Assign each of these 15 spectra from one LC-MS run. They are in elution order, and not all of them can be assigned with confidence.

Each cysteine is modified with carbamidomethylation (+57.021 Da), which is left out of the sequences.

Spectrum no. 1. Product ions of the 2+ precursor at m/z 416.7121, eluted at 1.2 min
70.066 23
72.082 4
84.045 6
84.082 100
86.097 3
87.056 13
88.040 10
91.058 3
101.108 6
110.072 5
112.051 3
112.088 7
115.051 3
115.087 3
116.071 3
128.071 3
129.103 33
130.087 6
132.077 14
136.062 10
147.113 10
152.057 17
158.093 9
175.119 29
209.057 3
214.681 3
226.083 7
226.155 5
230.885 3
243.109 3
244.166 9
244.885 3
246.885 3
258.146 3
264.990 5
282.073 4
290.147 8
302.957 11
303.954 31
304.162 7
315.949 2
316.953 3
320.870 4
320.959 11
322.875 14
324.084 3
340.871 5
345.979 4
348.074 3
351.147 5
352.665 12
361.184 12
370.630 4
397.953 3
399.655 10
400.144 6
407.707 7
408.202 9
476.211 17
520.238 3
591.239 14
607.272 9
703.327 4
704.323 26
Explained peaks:
y1+ +R 175.119
y2+ +E 304.162
y4+ +SE 520.238
y5+ +S 607.272
y6+ +P 704.323
y6++ 352.665
b2+ +KP 226.155
y1-NH3+ 158.093
a1+ 101.108
p-H2O++ 407.707
p-NH3++ 408.202
immonium P 70.066
immonium E-H2O 84.045
immonium K-NH3 84.082
immonium R-NH3 112.088
Top hit: KPSSEER
ID confidence: good, 95%
Other possibilities: -
Molecular formula: C33H57N11O14; Matched intensity: 41%; Protein's organism: Homo sapiens; Order not fixed by the main ion series: S4-E5

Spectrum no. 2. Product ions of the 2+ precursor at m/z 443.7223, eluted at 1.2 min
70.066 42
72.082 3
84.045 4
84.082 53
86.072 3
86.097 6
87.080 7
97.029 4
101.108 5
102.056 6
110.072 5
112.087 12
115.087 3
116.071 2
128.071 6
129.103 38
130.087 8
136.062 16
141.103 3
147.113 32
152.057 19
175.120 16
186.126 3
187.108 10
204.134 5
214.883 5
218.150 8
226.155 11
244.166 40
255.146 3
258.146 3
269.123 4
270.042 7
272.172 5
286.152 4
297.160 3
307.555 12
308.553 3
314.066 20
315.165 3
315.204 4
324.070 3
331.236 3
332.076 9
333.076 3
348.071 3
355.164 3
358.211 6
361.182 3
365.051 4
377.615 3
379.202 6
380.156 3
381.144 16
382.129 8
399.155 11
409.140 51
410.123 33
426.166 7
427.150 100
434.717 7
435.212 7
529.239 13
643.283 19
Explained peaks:
y1+ +K 147.113
y2+ +P 244.166
y3+ +N 358.211
y6++ +RQD 379.202
b2+ +ER 286.152
b4+ +QD 529.239
b5+ +N 643.283
y1-H2O+ 129.103
y1-NH3+ 130.087
y2-H2O+ 226.155
b2-NH3+ 269.123
a1+ 102.056
p-H2O++ 434.717
p-NH3++ 435.212
immonium P 70.066
immonium E-H2O 84.045
immonium K-NH3 84.082
immonium K 101.108
immonium R-NH3 112.087
Top hit: ERQDNPK
ID confidence: good, 95%
Other possibilities: -
Molecular formula: C35H59N13O14; Matched intensity: 41%; Protein's organism: Homo sapiens; Order not fixed by the main ion series: Q3-D4

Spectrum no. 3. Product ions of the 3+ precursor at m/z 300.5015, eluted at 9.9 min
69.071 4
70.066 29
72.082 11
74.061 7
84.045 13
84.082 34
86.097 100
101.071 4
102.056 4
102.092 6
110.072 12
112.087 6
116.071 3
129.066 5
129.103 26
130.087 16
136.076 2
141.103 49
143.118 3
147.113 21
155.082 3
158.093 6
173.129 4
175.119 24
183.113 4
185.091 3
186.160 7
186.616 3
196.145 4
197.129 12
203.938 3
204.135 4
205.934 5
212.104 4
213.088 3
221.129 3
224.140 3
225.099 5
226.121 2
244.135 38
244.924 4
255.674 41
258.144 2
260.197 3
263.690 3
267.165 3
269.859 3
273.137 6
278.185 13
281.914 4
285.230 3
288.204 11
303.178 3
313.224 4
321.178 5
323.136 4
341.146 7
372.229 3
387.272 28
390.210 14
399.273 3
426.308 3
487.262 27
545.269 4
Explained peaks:
y1+ +K 147.113
y1++ 74.061
y3+ +SS 321.178
y5+ +SH 545.269
y5++ 273.137
y1-H2O+ 129.103
y1-NH3+ 130.087
b2-H2O+ 224.140
a1+ 101.071
immonium Q-NH3 84.045
immonium K-NH3 84.082
immonium L/I 86.097
immonium H 110.072
Top hit: QIISHSSK
ID confidence: fair, 70%
Other possibilities: -

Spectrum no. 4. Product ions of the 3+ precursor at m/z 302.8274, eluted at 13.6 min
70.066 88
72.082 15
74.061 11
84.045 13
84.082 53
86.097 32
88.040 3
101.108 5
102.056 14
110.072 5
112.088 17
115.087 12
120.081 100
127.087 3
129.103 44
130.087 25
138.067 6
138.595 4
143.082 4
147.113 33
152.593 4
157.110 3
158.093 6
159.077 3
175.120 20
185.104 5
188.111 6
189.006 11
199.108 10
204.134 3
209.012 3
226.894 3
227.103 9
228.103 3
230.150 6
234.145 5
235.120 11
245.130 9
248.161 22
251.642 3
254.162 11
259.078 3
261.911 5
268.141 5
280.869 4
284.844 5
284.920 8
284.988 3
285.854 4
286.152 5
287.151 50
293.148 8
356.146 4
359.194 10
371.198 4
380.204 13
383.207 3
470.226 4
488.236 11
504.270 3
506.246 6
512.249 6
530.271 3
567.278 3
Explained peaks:
y1+ +K 147.113
y1++ 74.061
y2+ +T 248.161
y4+ +EE 506.246
y6++ +RP 380.204
b2++ +FR 152.593
b4+ +PE 530.271
y1-H2O+ 129.103
y1-NH3+ 130.087
y2-H2O+ 230.150
y3-H2O+ 359.194
y4-H2O+ 488.236
y5-H2O++ 293.148
y6-H2O++ 371.198
b2-NH3+ 287.151
int PE-CO 199.108
int PE 227.103
int RP 254.162
int PEE 356.146
int RPE 383.207
int RPEE 512.249
immonium P 70.066
immonium E-H2O 84.045
immonium K-NH3 84.082
immonium K 101.108
immonium E 102.056
immonium R-NH3 112.088
immonium F 120.081
Top hit: FRPEETK
ID confidence: firm, 99%
Other possibilities: -
Molecular formula: C40H63N11O13; Matched intensity: 72%; Protein's organism: Homo sapiens; Order not fixed by the main ion series: none

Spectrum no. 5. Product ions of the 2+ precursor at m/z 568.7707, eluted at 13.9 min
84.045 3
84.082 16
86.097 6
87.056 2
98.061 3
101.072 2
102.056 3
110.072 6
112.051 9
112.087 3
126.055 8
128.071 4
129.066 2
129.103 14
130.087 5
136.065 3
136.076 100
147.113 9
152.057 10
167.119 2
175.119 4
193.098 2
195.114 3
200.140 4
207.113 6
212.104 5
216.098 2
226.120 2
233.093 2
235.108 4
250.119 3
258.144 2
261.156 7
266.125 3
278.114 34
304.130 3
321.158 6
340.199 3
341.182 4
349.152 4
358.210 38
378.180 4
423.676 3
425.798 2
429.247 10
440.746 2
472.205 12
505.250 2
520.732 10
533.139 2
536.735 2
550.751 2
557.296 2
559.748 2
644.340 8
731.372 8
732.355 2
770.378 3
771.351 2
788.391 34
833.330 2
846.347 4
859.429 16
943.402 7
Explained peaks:
y1+ +K 147.113
y2+ +N 261.156
y3+ +P 358.210
y4+ +A 429.247
y6+ +SQ 644.340
y7+ +S 731.372
y8+ +G 788.391
y9+ +A 859.429
b3+ +GGY 278.114
b4+ +A 349.152
y1-H2O+ 129.103
y1-NH3+ 130.087
y3-H2O+ 340.199
y3-NH3+ 341.182
y8-H2O+ 770.378
a2+ 87.056
a3+ 250.119
a4+ 321.158
int AG 129.066
int YA-CO 207.113
int PN 212.104
int SQ 216.098
int YA 235.108
immonium Q-NH3 84.045
immonium K-NH3 84.082
immonium Q 101.072
immonium Y 136.076
Top hit: GGYAGSSQAPNK
ID confidence: firm, 99%
Other possibilities: -
Molecular formula: C47H73N15O18; Matched intensity: 71%; Protein's organism: Homo sapiens; Order not fixed by the main ion series: G1-Y3, S7-Q8

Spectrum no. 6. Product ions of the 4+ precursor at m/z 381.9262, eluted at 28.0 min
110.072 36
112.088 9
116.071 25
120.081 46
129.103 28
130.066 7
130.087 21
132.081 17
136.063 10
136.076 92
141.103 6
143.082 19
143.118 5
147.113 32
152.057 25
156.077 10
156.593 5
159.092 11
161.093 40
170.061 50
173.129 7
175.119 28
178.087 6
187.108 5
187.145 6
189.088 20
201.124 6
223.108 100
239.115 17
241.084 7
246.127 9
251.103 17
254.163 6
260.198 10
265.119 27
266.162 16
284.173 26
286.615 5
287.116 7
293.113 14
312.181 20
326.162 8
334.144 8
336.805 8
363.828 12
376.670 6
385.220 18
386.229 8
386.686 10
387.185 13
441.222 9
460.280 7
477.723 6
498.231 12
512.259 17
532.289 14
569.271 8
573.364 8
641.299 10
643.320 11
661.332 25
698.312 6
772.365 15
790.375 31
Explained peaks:
y1+ +R 175.119
y2+ +H 312.181
y2++ 156.593
y3+ +E 441.222
y4+ +A 512.259
y5+ +E 641.299
y6-H2O++ 376.670
b2-NH3+ 326.162
b5-NH3++ 334.144
immonium H 110.072
immonium R-NH3 112.088
immonium W 159.092
Top hit: WRPEDAEEAEHR
ID confidence: good, 90%
Other possibilities: -
Molecular formula: C64H93N21O23; Matched intensity: 15%; Protein's organism: Homo sapiens; Order not fixed by the main ion series: W1-E7
Probably mixed in: TSYEEFTHK [z=3] - y1+ 147.113, b2+ 189.088, y2+ 284.173, y3+ 385.220, y4+ 532.289, y5+ 661.332, y6+ 790.375

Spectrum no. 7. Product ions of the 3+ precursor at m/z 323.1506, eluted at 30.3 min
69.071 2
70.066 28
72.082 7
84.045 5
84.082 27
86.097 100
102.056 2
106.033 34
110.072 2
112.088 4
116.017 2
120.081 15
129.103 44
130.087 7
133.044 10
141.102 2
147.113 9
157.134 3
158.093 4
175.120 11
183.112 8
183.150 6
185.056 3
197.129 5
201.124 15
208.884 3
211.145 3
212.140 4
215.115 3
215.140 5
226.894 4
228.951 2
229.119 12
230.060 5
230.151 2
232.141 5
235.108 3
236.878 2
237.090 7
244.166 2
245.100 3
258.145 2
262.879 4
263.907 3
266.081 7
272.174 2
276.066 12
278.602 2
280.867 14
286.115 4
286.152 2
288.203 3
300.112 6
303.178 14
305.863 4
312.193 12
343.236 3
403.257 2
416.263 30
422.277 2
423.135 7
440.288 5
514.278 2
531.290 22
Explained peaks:
y1+ +R 175.120
y2+ +L 288.203
y3+ +Q 416.263
b3+ +QM[Oxidation]M[Oxidation] 423.135
y1-NH3+ 158.093
immonium E-H2O 84.045
immonium L/I 86.097
immonium E 102.056
immonium R-NH3 112.088
Top hit: QM[Oxidation]M[Oxidation]EQLR
ID confidence: fair, 75%
Other possibilities: -

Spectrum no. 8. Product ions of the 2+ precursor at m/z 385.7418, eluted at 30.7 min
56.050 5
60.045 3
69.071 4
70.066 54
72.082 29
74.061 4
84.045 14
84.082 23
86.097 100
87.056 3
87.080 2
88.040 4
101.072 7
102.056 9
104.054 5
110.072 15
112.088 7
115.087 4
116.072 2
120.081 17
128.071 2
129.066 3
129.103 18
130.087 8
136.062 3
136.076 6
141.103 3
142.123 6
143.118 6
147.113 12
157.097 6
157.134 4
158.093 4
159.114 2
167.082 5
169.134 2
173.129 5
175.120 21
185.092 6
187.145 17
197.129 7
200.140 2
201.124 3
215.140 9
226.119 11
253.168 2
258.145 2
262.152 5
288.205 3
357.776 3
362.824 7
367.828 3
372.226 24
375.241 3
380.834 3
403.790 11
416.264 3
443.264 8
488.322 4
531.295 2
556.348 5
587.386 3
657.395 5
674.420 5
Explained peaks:
y1+ +K 147.113
y3+ +PQ 372.226
y4+ +A 443.264
y5+ +I 556.348
y6+ +T 657.395
b2+ +IT 215.140
y1-H2O+ 129.103
y1-NH3+ 130.087
y2-NH3+ 258.145
b2-H2O+ 197.129
a2+ 187.145
int PQ 226.119
immonium P 70.066
immonium T 74.061
immonium Q-NH3 84.045
immonium K-NH3 84.082
immonium L/I 86.097
immonium Q 101.072
Top hit: ITIAPQK
ID confidence: firm, 99%
Other possibilities: -
Molecular formula: C35H63N9O10; Matched intensity: 56%; Protein's organism: Homo sapiens; Order not fixed by the main ion series: P5-Q6

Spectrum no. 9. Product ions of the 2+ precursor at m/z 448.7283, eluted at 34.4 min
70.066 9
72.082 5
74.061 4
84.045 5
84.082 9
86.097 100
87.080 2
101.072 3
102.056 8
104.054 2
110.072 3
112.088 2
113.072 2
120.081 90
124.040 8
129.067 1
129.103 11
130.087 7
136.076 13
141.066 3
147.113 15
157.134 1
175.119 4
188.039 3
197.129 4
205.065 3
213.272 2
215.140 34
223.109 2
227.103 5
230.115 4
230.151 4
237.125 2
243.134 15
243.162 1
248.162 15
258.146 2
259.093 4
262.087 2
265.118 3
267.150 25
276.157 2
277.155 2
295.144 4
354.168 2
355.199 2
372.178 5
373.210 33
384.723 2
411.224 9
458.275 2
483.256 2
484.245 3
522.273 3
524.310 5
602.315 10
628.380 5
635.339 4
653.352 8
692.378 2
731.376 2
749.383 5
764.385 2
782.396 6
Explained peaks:
y1+ +K 147.113
y2+ +E 276.157
y3+ +P 373.210
y5+ +TQ 602.315
y6+ +F 749.383
b2+ +FF 295.144
y1-H2O+ 129.103
y1-NH3+ 130.087
y2-H2O+ 258.146
y3-H2O+ 355.199
y4-H2O+ 483.256
y4-NH3+ 484.245
y6-H2O+ 731.376
a2+ 267.150
immonium P 70.066
immonium T 74.061
immonium E-H2O 84.045
immonium K-NH3 84.082
immonium Q 101.072
immonium E 102.056
immonium F 120.081
Top hit: FFTQPEK
ID confidence: firm, 99%
Other possibilities: -
Molecular formula: C43H61N9O12; Matched intensity: 45%; Protein's organism: Homo sapiens; Order not fixed by the main ion series: T3-Q4
Probably mixed in: LEELYTK [z=2] - b2+ 243.134, y2+ 248.162, b3+ 372.178, y3+ 411.224, y4+ 524.310, y5+ 653.352, y6+ 782.396

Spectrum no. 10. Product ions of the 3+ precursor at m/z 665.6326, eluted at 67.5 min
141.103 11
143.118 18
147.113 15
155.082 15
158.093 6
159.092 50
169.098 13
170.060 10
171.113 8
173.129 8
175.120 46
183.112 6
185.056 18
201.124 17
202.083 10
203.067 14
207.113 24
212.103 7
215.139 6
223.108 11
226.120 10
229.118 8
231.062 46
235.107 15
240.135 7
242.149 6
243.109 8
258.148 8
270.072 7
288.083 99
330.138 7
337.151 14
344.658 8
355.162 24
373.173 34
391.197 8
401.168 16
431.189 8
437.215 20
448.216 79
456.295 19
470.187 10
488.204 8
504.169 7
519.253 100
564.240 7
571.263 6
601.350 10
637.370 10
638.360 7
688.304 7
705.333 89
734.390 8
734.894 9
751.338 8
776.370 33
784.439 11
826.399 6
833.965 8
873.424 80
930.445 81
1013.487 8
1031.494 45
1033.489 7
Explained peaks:
y1+ +R 175.120
y3+ +SE 391.197
y4+ +G 448.216
y5+ +A 519.253
y6+ +W 705.333
y7+ +A 776.370
y8+ +P 873.424
y8++ 437.215
y9+ +G 930.445
y10+ +T 1031.494
b2+ +DD 231.062
b3+ +G 288.083
b4+ +I 401.168
b5+ +S 488.204
y1-NH3+ 158.093
y4-NH3+ 431.189
y6-NH3+ 688.304
y6-NH3++ 344.658
y10-H2O+ 1013.487
b3-H2O+ 270.072
b5-H2O+ 470.187
a2+ 203.067
a4+ 373.173
int PA-CO 141.103
int GI-CO 143.118
int GP 155.082
int PA 169.098
int GI 171.113
int IS-CO 173.129
int IS-H2O 183.112
int IS 201.124
int SN 202.083
int SF-CO 207.113
int GPA 226.120
int SF 235.107
int GIS-H2O 240.135
int NQ 243.109
int GIS 258.148
immonium W 159.092
Top hit: DDGISFSNQTGPAWAGSER
ID confidence: firm, 99%
Other possibilities: -
Molecular formula: C84H123N25O32; Matched intensity: 81%; Protein's organism: Homo sapiens; Order not fixed by the main ion series: F6-Q9, S17-E18

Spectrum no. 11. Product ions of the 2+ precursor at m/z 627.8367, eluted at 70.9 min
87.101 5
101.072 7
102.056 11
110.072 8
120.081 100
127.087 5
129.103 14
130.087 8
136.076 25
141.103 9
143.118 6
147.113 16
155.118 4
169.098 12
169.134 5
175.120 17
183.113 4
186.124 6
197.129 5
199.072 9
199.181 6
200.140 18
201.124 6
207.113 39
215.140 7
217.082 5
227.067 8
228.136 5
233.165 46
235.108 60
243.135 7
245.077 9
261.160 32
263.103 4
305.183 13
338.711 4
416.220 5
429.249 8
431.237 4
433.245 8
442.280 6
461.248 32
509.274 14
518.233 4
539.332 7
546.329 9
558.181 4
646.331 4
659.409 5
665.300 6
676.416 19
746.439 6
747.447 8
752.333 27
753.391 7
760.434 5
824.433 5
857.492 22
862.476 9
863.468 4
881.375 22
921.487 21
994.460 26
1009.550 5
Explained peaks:
y1+ +K 147.113
y6+ 753.391
y7+ +A 824.433
y8+ +P 921.487
y8++ 461.248
b2+ +AY 235.108
y1-H2O+ 129.103
y1-NH3+ 130.087
y7-CH4SO+ 760.434
y8-CH4SO+ 857.492
y8-CH4SO++ 429.249
a2+ 207.113
immonium Q 101.072
immonium F 120.081
immonium Y 136.076
Top hit: AYVPALQM[Oxidation]AFK
ID confidence: good, 90%
Other possibilities: -
Molecular formula: C59H91N13O15S; Matched intensity: 44%; Protein's organism: Homo sapiens; Order not fixed by the main ion series: A1-Y2, L6-F10
Probably mixed in: EDFDSLLQSAK [z=2] - b2+ 245.077, y3+ 305.183, y4+ 433.245, y5+ 546.329, y6+ 659.409, y7+ 746.439

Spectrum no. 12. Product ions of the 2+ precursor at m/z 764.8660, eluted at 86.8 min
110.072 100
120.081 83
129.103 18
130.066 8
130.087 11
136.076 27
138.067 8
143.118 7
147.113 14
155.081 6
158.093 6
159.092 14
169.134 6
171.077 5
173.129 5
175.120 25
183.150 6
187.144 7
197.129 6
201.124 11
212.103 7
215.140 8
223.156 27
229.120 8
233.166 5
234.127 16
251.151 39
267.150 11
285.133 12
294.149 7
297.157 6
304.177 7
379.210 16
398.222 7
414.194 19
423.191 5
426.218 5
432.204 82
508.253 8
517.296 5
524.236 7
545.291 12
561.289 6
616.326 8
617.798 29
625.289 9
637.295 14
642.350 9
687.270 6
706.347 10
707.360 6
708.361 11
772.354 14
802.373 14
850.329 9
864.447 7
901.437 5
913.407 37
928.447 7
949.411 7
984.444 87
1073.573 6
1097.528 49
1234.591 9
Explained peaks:
y1+ +R 175.120
y3+ +FG 379.210
y4+ +E 508.253
y5+ +E 637.295
y7+ +FE 913.407
y8+ +A 984.444
y9+ +L 1097.528
y10+ +H 1234.591
y10++ 617.798
b3+ +FFH 432.204
b4+ +L 545.291
b5+ +A 616.326
y1-NH3+ 158.093
b3-H2O+ 414.194
a2+ 267.150
a4+ 517.296
int HL-CO 223.156
int HL 251.151
int FH 285.133
int FHL 398.222
immonium H 110.072
immonium F 120.081
Top hit: FFHLAFEEEFGR
ID confidence: firm, 99%
Other possibilities: -
Molecular formula: C74H97N17O19; Matched intensity: 65%; Protein's organism: Homo sapiens; Order not fixed by the main ion series: F6-E7, F10-G11

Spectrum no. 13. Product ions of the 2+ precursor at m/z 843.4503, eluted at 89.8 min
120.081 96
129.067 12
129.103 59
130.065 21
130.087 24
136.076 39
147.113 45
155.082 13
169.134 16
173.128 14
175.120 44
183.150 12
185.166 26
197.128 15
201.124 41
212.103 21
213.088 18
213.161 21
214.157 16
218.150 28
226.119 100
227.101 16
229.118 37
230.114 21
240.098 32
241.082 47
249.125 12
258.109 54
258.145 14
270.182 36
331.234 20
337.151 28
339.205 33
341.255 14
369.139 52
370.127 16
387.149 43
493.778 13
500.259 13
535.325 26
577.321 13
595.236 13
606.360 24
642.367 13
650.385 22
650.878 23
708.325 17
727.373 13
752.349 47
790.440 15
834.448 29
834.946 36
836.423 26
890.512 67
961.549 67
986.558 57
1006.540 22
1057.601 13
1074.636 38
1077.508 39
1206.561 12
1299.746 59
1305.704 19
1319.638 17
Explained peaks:
y1+ +K 147.113
y2+ +A 218.150
y3+ +L 331.234
y5+ +GF 535.325
y6+ +A 606.360
y9+ +GNL 890.512
y10+ +A 961.549
y11+ +L 1074.636
y13+ +PQ 1299.746
b2+ +QE 258.109
b3+ +E 387.149
y1-H2O+ 129.103
y1-NH3+ 130.087
y2-NH3+ 201.124
y11-NH3+ 1057.601
b2-H2O+ 240.098
b2-NH3+ 241.082
b3-H2O+ 369.139
b3-NH3+ 370.127
b5-NH3+ 595.236
b6-NH3+ 708.325
a2+ 230.114
p-H2O++ 834.448
int AG 129.067
int PQ 226.119
int EP 227.101
int PQL 339.205
immonium F 120.081
p-H2O++ 13C 834.946
Top hit: QEEPQLAGNLAGFLAK
ID confidence: firm, 99%
Other possibilities: -
Molecular formula: C75H120N20O24; Matched intensity: 59%; Protein's organism: Homo sapiens; Order not fixed by the main ion series: Q1-E2, P4-Q5, G8-L10, G12-F13
Probably mixed in: VIGVLEPLDPEDYTK [z=2] - b2+ 213.161, b3+ 270.182, y6+ 752.349, y9+ 1077.508, y10+ 1206.561, y11+ 1319.638

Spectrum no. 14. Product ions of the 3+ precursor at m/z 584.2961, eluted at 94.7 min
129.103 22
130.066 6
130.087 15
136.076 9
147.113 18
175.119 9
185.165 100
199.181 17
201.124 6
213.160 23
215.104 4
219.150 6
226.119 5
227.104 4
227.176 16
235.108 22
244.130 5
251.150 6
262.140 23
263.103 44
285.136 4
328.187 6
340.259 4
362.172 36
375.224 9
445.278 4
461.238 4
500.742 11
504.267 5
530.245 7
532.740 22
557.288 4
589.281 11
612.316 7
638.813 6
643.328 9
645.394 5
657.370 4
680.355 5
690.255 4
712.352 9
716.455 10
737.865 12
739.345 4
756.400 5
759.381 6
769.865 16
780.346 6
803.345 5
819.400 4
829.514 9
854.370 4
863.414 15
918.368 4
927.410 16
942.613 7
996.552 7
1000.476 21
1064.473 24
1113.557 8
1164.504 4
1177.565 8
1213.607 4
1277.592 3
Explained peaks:
y1+ +K 147.113
y2+ +D 262.140
y3+ +I 375.224
y4+ +E 504.267
y6+ +M[Oxidation]E 780.346
y7+ +F 927.410
y8+ +H 1064.473
y8++ 532.740
y9+ +I 1177.565
y9++ 589.281
y10++ +V 638.813
y11++ +F 712.352
y12++ +D 769.865
y13++ +V 819.400
b2+ +LV 213.160
b3+ +D 328.187
y1-H2O+ 129.103
y1-NH3+ 130.087
y2-H2O+ 244.130
y7-CH4SO+ 863.414
y8-CH4SO+ 1000.476
y8-CH4SO++ 500.742
y9-CH4SO+ 1113.557
y11-CH4SO++ 680.355
y12-CH4SO++ 737.865
a2+ 185.165
int VD 215.104
int DF-CO 235.108
int IH 251.150
int DF 263.103
int HF 285.136
int VDF 362.172
int VDFV 461.238
Top hit: LVDFVIHFM[Oxidation]EEIDK
ID confidence: firm, 99%
Other possibilities: -
Molecular formula: C81H123N17O24S; Matched intensity: 73%; Protein's organism: Homo sapiens; Order not fixed by the main ion series: M9-E10

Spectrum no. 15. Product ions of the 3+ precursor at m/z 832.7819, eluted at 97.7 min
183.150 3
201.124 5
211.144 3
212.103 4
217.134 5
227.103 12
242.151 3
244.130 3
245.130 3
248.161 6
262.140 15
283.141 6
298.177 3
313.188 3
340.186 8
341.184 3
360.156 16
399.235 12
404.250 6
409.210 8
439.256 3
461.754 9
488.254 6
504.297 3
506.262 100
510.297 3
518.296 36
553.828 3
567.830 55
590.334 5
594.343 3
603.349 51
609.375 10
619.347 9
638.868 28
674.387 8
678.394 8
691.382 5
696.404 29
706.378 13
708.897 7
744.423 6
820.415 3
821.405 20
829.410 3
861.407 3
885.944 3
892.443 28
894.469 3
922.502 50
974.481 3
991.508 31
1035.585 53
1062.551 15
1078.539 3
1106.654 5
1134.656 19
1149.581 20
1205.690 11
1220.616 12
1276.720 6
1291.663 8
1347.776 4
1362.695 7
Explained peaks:
y2+ +DK 262.140
y3+ +F 409.210
y4+ +P 506.262
y5+ +L 619.347
y6+ +S 706.378
y7+ +D 821.405
y8+ +A 892.443
y9+ +V 991.508
y10+ +A 1062.551
y11+ +S 1149.581
y12+ +A 1220.616
y13+ +A 1291.663
y14+ +A 1362.695
b3+ +RIE 399.235
b5+ +PL 609.375
b6+ +S 696.404
b8+ +PE 922.502
b8++ 461.754
b9+ +L 1035.585
b9++ 518.296
b10+ +V 1134.656
b10++ 567.830
b11+ +A 1205.690
b11++ 603.349
b12+ +A 1276.720
b12++ 638.868
b13+ +A 1347.776
b13++ 674.387
y2-H2O+ 244.130
y4-H2O+ 488.254
y9-NH3+ 974.481
b6-H2O+ 678.394
b11-H2O++ 594.343
b14-H2O++ 708.897
b15-H2O++ 744.423
a10+ 1106.654
int PL-CO 183.150
int LS 201.124
int PL 211.144
int PF-CO 217.134
int EP 227.103
int VAA 242.151
int PF 245.130
int PLS 298.177
int VAAA 313.188
int IEP 340.186
int PFD 360.156
int PELV 439.256
int PELVA 510.297
Top hit: RIEPLSPELVAAASAVADSLPFDK
ID confidence: firm, 99%
Other possibilities: -
Molecular formula: C112H182N28O36; Matched intensity: 93%; Protein's organism: Homo sapiens; Order not fixed by the main ion series: R1-E3, P4-L5, P7-E8, D23-K24

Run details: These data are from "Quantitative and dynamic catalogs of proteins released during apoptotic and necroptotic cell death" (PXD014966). The specimen is from Homo sapiens. Sample conditions: time: 3 h; method: label-free. The protein sample was treated with trypsin for digestion. Method used for fragmentation: HCD.